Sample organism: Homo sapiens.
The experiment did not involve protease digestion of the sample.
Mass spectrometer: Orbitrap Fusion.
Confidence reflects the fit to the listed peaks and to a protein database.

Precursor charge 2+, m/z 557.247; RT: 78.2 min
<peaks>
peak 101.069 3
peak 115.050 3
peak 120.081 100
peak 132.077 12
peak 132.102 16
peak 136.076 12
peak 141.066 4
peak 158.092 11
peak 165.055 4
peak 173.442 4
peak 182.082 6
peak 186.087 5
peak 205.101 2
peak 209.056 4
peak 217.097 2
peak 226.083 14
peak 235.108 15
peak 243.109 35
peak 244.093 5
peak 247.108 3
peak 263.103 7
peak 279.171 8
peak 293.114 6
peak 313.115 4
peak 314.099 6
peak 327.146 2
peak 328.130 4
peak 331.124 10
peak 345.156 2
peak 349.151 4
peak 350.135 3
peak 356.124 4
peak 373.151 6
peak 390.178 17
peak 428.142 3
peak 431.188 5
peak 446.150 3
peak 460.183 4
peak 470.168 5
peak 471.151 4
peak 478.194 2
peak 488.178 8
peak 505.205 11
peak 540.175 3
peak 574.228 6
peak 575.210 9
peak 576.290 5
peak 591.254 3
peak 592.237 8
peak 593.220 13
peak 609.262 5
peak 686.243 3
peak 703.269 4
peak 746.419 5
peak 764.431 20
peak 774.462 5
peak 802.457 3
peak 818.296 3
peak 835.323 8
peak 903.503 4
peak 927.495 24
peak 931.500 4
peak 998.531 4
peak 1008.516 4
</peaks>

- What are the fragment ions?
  {"y1": 132.102, "y2": 279.171, "b2": 243.109, "b3": 390.178, "b4": 505.205, "b5": 592.237, "b7": 835.323, "b2-NH3": 226.083, "b3-NH3": 373.151, "b4-NH3": 488.178, "b5-H2O": 574.228, "b5-NH3": 575.210, "b6-NH3": 703.269, "b7-NH3": 818.296, "internal-FD-CO": 235.108, "internal-QD": 244.093, "internal-FD": 263.103, "internal-DSQ-H2O": 313.115, "internal-DSQ": 331.124, "internal-FDS": 350.135, "internal-DSQD": 446.150, "internal-QFDS": 478.194, "Imm-F": 120.081}

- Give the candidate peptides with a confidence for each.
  {"NQFDSQDFL": "secure"}

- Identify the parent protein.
  Tyrosine-protein phosphatase non-receptor type 14 (PTPN14, Q15678), residues 154 to 162.

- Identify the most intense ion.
  The annotation at m/z 120.081 is Imm-F, which stands for the immonium ion of phenylalanine.

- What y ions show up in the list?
  y1 and y2.